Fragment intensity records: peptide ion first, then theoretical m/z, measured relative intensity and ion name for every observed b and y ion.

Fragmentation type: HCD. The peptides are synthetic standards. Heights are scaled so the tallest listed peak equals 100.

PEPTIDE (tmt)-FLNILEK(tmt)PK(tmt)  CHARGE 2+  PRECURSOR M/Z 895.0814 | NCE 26
376.276 6 y1
377.239 34 b1
473.328 100 y2
480.318 4 y4++
490.323 31 b2
536.860 4 y5++
593.402 5 y6++
604.366 34 b3
650.424 6 y7++
658.921 35 b7++
706.966 13 y8++
707.447 10 b8++
717.450 42 b4
830.586 60 y3
959.576 65 b6
1072.713 50 y5
1185.797 14 y6
1299.840 29 y7
1316.834 58 b7
1412.924 22 y8

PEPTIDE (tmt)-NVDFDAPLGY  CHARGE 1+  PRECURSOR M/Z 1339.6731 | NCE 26
344.213 5 b1
443.282 9 b2
449.239 6 y4
520.277 2 y5
558.308 29 b3
705.377 12 b4
820.404 100 b5
891.441 99 b6
988.494 8 b7
1101.578 24 b8
1158.599 16 b9

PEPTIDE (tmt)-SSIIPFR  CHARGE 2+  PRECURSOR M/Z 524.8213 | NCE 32
175.119 64 y1
317.202 10 b1
404.234 10 b2
419.240 14 y3
517.318 50 b3
532.324 5 y4
630.402 100 b4
645.408 6 y5
727.455 5 b5
732.440 13 y6
874.524 26 b6

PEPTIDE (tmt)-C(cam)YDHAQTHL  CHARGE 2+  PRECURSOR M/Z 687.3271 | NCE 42
269.161 36 y2
370.208 7 y3
390.201 17 b1
403.179 56 b4++
438.697 17 b5++
498.267 1 y4
502.727 13 b6++
553.264 9 b2
668.291 100 b3
706.363 3 y6
805.350 34 b4
876.387 20 b5
1004.446 9 b6
1105.493 1 b7

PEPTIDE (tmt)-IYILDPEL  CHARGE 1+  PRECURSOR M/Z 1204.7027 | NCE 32
343.254 49 b1
358.197 8 y3
473.224 2 y4
506.318 71 b2
619.402 58 b3
732.486 22 b4
847.513 100 b5
1073.608 8 b7

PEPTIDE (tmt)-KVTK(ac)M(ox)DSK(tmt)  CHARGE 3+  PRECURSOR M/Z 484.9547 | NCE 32
363.189 13 y4++
364.747 5 b4++
376.276 51 y1
438.265 3 b5++
448.241 31 y5++
457.334 78 b2
463.308 67 y2
498.765 15 y6++
558.381 35 b3
578.335 100 y3
725.370 57 y4
728.487 26 b4

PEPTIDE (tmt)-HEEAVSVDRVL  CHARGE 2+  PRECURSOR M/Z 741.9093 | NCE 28
387.271 100 y3
626.828 100 b9++
676.362 100 b10++
1096.547 50 b8
1116.589 50 y10

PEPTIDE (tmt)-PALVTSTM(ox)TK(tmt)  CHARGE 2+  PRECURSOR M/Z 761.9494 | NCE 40
327.223 6 b1
376.276 62 y1
398.260 94 b2
477.323 24 y2
511.344 100 b3
610.413 54 b4
624.359 3 y3
711.460 23 b5
725.406 2 y4
798.492 10 b6
812.439 2 y5
899.540 5 b7
913.486 3 y6
1012.555 2 y7

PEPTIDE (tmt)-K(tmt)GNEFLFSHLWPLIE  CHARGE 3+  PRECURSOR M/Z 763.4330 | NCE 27
148.060 3 y1
261.145 17 y2
374.229 2 y3
444.271 2 b4++
471.281 92 y4
574.347 3 b6++
647.882 3 b7++
657.361 15 y5
691.398 9 b8++
759.927 49 b9++
770.445 1 y6
816.469 93 b10++
909.509 100 b11++
958.035 1 b12++
1014.577 6 b13++
1071.119 1 b14++